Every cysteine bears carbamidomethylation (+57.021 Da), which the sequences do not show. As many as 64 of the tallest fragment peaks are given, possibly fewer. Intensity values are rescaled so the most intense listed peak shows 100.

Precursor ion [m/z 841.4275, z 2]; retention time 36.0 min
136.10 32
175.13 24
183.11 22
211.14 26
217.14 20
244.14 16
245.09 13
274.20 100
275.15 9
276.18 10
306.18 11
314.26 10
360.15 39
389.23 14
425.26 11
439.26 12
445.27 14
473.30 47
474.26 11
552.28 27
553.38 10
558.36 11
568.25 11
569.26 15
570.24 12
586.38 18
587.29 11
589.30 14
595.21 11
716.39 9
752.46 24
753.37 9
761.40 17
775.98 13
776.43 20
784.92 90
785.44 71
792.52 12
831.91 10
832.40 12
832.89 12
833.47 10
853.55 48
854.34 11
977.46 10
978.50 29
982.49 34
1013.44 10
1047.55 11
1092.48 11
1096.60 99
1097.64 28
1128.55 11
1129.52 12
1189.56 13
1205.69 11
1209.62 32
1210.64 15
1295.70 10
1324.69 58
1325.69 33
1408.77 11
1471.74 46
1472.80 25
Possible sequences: {"IPFDINETTVYDVR": "99%"}
PTMs: none | Calculated monoisotopic mass: 1680.8359 Da | Mass error: +2.7 ppm | Share of listed intensity explained: 64% | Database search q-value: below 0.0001 | Protein: Uncharacterized protein (Nmar_1255, A9A1H2) | Species: Nitrosopumilus maritimus | Measured neutral mass: 1680.840 Da | Order taken from the database: T9-V10
What each peak is:
136.10 32 imm(Y)
175.13 24 y1
183.11 22 a2
211.14 26 b2
217.14 20 ?
244.14 16 ?
245.09 13 ?
274.20 100 y2
275.15 9 ?
276.18 10 ?
306.18 11 ?
314.26 10 ?
360.15 39 ?
389.23 14 y3
425.26 11 ?
439.26 12 ?
445.27 14 a4
473.30 47 b4
474.26 11 b4 iso1
552.28 27 y4
553.38 10 y4 iso1
558.36 11 a5
568.25 11 ?
569.26 15 ?
570.24 12 ?
586.38 18 b5
587.29 11 ?
589.30 14 ?
595.21 11 ?
716.39 9 ?
752.46 24 y6
753.37 9 y6 iso1
761.40 17 ?
775.98 13 ?
776.43 20 ?
784.92 90 y13(2+)
785.44 71 ?
792.52 12 ?
831.91 10 ?
832.40 12 precursor-H2O(2+)
832.89 12 ?
833.47 10 ?
853.55 48 y7
854.34 11 ?
977.46 10 ?
978.50 29 ?
982.49 34 y8
1013.44 10 b9-H2O
1047.55 11 ?
1092.48 11 ?
1096.60 99 y9
1097.64 28 y9 iso1
1128.55 11 ?
1129.52 12 ?
1189.56 13 ?
1205.69 11 ?
1209.62 32 y10
1210.64 15 y10 iso1
1295.70 10 ?
1324.69 58 y11
1325.69 33 y11 iso1
1408.77 11 b12
1471.74 46 y12
1472.80 25 y12 iso1

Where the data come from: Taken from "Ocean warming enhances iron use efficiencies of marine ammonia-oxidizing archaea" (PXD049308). Species: Nitrosopumilus maritimus SCM1. Sample details: strain: SCM1; material: whole cells; medium: trace metal clean medium with 1 mM ammonia. For digestion, trypsin was used. The instrument was Orbitrap Fusion. Fragment masses are of low resolution, good to about 0.5 m/z.